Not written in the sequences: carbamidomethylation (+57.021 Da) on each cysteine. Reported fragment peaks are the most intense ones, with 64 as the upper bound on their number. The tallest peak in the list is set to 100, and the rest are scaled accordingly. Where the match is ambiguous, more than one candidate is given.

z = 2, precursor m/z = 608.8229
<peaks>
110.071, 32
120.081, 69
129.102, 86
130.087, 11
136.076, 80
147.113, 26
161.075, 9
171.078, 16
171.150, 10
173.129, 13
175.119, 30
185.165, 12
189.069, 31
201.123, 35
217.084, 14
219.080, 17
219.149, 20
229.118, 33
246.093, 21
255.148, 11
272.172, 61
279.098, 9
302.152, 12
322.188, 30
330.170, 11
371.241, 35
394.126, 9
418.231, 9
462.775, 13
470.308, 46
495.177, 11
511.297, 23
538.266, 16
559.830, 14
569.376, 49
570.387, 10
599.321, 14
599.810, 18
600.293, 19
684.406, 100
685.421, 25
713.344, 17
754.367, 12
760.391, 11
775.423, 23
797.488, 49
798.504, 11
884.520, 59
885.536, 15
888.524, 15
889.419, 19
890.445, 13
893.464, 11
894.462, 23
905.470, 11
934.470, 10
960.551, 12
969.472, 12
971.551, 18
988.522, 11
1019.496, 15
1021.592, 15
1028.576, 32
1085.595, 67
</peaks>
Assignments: 175.12 y1 +R | 272.17 y2 +P | 371.24 y3 +V | 470.31 y4 +V | 569.38 y5 +V | 684.41 y6 +D | 797.49 y7 +L | 884.52 y8 +S | 971.55 y9 +S | 1028.58 y10 +G | 1085.60 y11 +G | 189.07 b2 +MG | 246.09 b3 +G | 255.15 y2-NH3 | 161.08 a2
Proposed sequence: MGGSSLDVVVPR
Confidence: very high
Chemical formula: C51H89N15O17S | Monoisotopic mass: 1215.6282 Da | Precursor mass error: +2.5 ppm | Measured neutral mass: 1215.631 Da

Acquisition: Taxonomy: Scophthalmus maximus. Turbot were injected intraperitoneally with PBS, live Edwardsiella piscicida EIB202, or inactivated EIB202 to test how immune stimulation changes the liver lipid droplet proteome. Liver lipid droplets were isolated 48 hours after injection and analysed by label-free quantitative proteomics. The sample: material: liver lipid droplets; time: 48 hours post-injection; treatment: PBS injection (control). The digesting enzyme was trypsin. Spectra were acquired by HCD fragmentation; the instrument was Q Exactive HF.